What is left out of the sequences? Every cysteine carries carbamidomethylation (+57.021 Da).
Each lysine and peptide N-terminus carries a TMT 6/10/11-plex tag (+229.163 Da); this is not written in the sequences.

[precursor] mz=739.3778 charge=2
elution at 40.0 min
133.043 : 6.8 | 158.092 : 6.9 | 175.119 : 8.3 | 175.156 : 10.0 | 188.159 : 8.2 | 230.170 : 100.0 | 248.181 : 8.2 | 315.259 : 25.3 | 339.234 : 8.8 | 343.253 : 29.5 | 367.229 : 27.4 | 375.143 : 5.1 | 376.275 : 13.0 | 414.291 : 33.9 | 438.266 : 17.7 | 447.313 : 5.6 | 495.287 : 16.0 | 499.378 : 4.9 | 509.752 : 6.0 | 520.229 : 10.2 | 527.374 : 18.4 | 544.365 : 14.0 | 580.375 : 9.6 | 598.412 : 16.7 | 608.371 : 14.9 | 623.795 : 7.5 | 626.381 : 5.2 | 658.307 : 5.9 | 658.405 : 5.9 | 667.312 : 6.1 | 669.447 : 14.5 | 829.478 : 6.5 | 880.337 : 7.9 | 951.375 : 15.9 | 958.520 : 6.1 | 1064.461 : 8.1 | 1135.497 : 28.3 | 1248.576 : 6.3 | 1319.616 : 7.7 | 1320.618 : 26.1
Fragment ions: cleaved tag 230.170, b2 414.291, b1 343.253, y10 1135.497, a1 315.259, b3 527.374, b4 598.412, y8 951.375, b5 669.447, y4 520.229, y1 175.119, y9 1064.461, y7 880.337, y1-NH3 158.092, imm. C(cam) 133.043, b6 829.478, b7 958.520, y3-NH3 375.143, a3 499.378
Best candidate: IAIAACEQCGR
Reliability: 99%
Lower-ranked matches: n/a
Modifications: only the fixed ones | Elemental formula: C57[13C]4H105N18[15N]O19S2 | Bonds covered: 8 of 10 | Observed mass: 1476.741 Da

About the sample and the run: Proteins were cut into peptides with trypsin.